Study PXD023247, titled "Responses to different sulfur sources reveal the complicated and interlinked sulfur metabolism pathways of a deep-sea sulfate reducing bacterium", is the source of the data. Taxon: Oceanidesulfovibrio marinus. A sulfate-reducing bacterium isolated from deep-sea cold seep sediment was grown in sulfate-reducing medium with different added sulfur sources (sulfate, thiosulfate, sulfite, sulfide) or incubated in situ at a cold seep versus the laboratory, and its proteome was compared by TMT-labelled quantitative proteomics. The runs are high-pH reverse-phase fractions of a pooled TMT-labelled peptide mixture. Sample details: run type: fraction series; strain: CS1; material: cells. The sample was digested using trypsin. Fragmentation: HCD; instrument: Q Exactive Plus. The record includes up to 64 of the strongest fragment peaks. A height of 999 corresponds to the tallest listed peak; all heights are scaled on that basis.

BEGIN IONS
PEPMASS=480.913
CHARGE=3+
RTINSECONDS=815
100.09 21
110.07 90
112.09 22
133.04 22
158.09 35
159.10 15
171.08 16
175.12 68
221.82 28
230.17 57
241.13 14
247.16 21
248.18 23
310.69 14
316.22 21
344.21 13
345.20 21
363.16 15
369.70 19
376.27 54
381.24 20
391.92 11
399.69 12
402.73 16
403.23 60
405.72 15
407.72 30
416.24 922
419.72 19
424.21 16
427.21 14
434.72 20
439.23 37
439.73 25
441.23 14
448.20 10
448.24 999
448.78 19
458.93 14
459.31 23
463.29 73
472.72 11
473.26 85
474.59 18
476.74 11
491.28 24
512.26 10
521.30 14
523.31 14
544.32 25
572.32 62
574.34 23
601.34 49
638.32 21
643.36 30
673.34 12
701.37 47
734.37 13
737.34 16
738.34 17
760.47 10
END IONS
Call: [TMT6plex]-DQVAC[Carbamidomethyl]DM[Oxidation]K[TMT6plex]
Certainty: 90%
Monoisotopic mass: 1439.7154 Da | Matched intensity: 13% | Cleavages seen: 6 of 7 | Species: Oceanidesulfovibrio marinus | Observed mass: 1439.717 Da
Ion assignments:
133.04,imm(C(cam))
230.17,whole tag
345.20,b1
376.27,y1
399.69,y4(2+)
459.31,y2-CH4SO
473.26,b2
523.31,y2
544.32,a3
572.32,b3
574.34,y3-CH4SO
643.36,b4
734.37,y4-CH4SO